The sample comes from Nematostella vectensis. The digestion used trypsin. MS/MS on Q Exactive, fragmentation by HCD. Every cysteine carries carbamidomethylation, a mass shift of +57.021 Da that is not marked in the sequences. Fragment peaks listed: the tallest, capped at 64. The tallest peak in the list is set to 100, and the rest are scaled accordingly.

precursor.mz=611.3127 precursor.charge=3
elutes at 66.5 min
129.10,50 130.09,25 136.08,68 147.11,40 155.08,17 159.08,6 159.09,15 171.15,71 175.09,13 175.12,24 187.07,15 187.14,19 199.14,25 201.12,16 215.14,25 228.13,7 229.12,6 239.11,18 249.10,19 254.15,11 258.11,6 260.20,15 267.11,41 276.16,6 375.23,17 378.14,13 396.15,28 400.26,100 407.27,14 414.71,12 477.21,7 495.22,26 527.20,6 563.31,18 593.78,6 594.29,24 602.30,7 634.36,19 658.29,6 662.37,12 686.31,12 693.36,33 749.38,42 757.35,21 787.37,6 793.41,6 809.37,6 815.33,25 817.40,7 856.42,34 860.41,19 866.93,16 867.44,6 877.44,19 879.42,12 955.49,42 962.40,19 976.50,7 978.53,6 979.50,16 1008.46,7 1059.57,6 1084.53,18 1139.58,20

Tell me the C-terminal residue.
Lysine (K)

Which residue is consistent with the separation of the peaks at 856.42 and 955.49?
Delta = 99.07; match: valine (V) (residue mass 99.07).

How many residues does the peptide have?
Peptide length = 16 residues.

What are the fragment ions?
y1 +K 147.11
y4 +PGV 400.26
y5 +Y 563.31
y6 +A 634.36
y7 +D 749.38
y8 +Q 877.44
y9 +V 976.50
y10 +Y 1139.58
y14^2+ 817.40
y15^2+ +V 866.93
b2 +VV 199.14
b5 +EEH 594.29
b6 +V 693.36
b7 +Y 856.42
b8 +V 955.49
y1-H2O 129.10
y1-NH3 130.09
y8-NH3 860.41
a2 171.15
internal PG 155.08
internal DA-CO 159.08
internal DA 187.07
internal VE-CO 201.12
internal VQ 228.13
internal VE 229.12
internal EH-CO 239.11
internal EH-H2O 249.10
internal PGV 254.15
internal EH 267.11
internal EEH-H2O 378.14
internal EEH 396.15
internal VEEH 495.22
imm. Y 136.08

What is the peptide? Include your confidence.
VVEEHVYVQDAYPGVK, high, 99%

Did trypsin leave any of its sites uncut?
None.

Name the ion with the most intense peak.
At m/z 400.26 the ion is y4, which denotes the last 4 residues (PGVK), charge 1+.